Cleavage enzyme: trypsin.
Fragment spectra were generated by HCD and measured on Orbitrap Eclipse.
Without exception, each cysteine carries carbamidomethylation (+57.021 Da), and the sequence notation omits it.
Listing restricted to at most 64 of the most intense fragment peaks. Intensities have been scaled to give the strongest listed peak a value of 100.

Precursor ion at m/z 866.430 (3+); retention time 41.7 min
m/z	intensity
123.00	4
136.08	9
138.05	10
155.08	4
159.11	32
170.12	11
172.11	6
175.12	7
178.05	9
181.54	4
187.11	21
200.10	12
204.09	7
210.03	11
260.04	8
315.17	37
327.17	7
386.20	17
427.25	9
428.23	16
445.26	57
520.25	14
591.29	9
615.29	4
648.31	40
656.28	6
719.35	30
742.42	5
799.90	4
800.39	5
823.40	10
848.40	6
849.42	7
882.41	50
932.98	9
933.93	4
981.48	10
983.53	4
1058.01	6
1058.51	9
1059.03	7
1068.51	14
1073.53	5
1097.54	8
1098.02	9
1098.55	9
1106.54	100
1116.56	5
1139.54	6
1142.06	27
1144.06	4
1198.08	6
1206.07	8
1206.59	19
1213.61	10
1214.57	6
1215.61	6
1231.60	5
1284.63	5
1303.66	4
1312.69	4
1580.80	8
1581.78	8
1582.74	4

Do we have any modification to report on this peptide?
No reportable modification.

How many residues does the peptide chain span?
It contains 28 residues.

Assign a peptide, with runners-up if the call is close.
SVQAPSYGARPVSSAASVYAGAGGSGSR
Posterior probability: 99%

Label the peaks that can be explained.
175.12  y1 +R
520.25  y6
591.29  y7 +A
648.31  y8 +G
719.35  y9 +A
882.41  y10 +Y
981.48  y11 +V
1068.51  y12 +S
1139.54  y13 +A
932.98  y21(2+)
1058.01  y23(2+) +SY
1106.54  y24(2+) +P
1142.06  y25(2+) +A
1206.07  y26(2+) +Q
187.11  b2 +SV
315.17  b3 +Q
386.20  b4 +A
1098.02  y24-NH3(2+)
1097.54  b11-NH3
799.90  b17-H2O(2+)
800.39  b17-NH3(2+)
849.42  b18-H2O(2+)
1059.03  b23-H2O(2+)
159.11  a2
172.11  int(QA-CO)
200.10  int(QA)
136.08  immonium Y
1058.51  y23(2+) M+1
1098.55  b11-NH3 M+1

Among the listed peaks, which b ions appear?
b2, b3 and b4.

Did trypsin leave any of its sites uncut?
No missed cleavages.